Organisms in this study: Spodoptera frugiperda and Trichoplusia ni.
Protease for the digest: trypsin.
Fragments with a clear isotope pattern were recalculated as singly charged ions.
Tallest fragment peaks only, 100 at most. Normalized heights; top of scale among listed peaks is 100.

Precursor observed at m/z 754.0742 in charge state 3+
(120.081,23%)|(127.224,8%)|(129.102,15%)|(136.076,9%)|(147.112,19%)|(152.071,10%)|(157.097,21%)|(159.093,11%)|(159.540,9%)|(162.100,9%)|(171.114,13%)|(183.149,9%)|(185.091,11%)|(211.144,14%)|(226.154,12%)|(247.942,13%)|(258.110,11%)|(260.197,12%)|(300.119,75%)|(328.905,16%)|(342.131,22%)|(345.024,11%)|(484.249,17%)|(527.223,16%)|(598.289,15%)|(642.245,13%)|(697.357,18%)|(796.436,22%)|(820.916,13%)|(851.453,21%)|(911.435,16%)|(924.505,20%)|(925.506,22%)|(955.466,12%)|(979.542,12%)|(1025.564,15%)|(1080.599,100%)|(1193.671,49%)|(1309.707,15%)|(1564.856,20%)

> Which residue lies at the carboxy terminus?
It is lysine (K).

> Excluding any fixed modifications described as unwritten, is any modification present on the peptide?
No, nothing to report.

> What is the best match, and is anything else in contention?
PSDLGQVGEAIITKDDTLFLK (almost certain, 99%)

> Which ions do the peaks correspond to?
147.112 → y_1
260.197 → y_2
851.453 → y_7
979.542 → y_8
1080.599 → y_9
1193.671 → y_10
924.505 → y_17^2
185.091 → b_2
300.119 → b_3
598.289 → b_6
697.357 → b_7
129.102 → y_1-H2O
157.097 → a_2
171.114 → internal-LG
258.110 → internal-GEA
120.081 → immonium F

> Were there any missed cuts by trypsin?
Cleavage did not occur after K14; the total is 1.

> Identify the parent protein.
Heat shock protein 60 (LOC113503680, A0A7E5WLA2, Trichoplusia ni), residues 337 to 357 (shared; other genes: 1).

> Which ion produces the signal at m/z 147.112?
m/z 147.112 is identified as y_1, representing the last residue (K), charge 1+.